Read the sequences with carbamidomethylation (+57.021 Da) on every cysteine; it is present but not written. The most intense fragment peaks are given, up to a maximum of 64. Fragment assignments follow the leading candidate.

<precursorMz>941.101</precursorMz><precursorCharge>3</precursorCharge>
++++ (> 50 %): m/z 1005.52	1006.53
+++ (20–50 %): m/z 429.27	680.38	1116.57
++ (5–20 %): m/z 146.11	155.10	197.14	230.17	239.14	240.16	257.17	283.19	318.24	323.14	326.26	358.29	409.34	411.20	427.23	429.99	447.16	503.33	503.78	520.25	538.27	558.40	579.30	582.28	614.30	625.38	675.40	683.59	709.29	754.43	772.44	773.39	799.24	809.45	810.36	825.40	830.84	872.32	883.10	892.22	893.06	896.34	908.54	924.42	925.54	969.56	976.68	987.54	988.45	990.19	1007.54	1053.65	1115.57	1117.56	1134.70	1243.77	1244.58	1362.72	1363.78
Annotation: y5 at 579.30; y6 at 680.38; y7 at 809.45; y8 at 908.54; y9 at 1005.52; y9^2 at 503.33; y12 at 1362.72; b4 at 429.27; b6 at 625.38; b7 at 754.43; y9-H2O at 987.54; y10-H2O at 1115.57; y10-NH3 at 1116.57; y11-NH3 at 1244.58; b2-H2O at 155.10; b3-H2O at 283.19; b4-H2O at 411.20; b9-H2O at 924.42; y7+i at 810.36; y9+i at 1006.53; y10-NH3+i at 1117.56; y12+i at 1363.78
Call: ATQQPVETSEESTATQQPVETSEESK (highly likely, 90%)
Modified residues: none
Chemical formula: C114H185N31O52
Calculated mass: 2820.2785 Da
Explained intensity: 54%
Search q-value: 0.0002
Protein: CpcD phycobilisome linker-like (Tery_0986, Q117F8)
Species: Trichodesmium erythraeum

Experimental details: Sample source (organism): Trichodesmium erythraeum IMS101. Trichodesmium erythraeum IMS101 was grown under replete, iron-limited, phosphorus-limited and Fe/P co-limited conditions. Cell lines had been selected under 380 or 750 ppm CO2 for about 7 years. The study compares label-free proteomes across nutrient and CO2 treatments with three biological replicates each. Sample conditions: strain: IMS101. Digestion was done with trypsin. Acquired on Orbitrap Fusion. Fragments were measured at unit resolution, so match them within 0.5 m/z.